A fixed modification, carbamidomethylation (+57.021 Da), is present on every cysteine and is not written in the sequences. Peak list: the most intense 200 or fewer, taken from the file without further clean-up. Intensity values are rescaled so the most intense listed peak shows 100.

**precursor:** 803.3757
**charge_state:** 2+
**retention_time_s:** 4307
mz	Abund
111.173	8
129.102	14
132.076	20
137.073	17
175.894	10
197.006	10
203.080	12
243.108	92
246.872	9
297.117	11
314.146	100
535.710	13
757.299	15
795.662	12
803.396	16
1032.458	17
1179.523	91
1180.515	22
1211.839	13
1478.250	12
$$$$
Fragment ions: y(10) 1179.52; b(2) 243.11; b(3) 314.15; b(3)-NH3 297.12
Leading candidate: NQAIPADDKDDFKE
Confidence: 60%
Precursor neutral mass: 1604.737 Da

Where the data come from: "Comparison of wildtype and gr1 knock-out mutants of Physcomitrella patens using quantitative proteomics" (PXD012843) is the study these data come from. The sample comes from Physcomitrium patens. The study asks how loss of the plastid/mitochondrial glutathione reductase GR1 affects the moss proteome and redox balance. Wild-type background (redox sensor line) and gr1 knockout protonema were metabolically labelled with 15N and mixed, under low light or after 1 h of high light, with one label swap per light condition. The sample: material: protonema; treatment: low light; mixed genotypes: wild type background (plastid roGFP2 sensor line) and gr1 knockout. Protein digestion was performed with trypsin. The peptide ions were fragmented by HCD; the mass spectrometer was Q Exactive.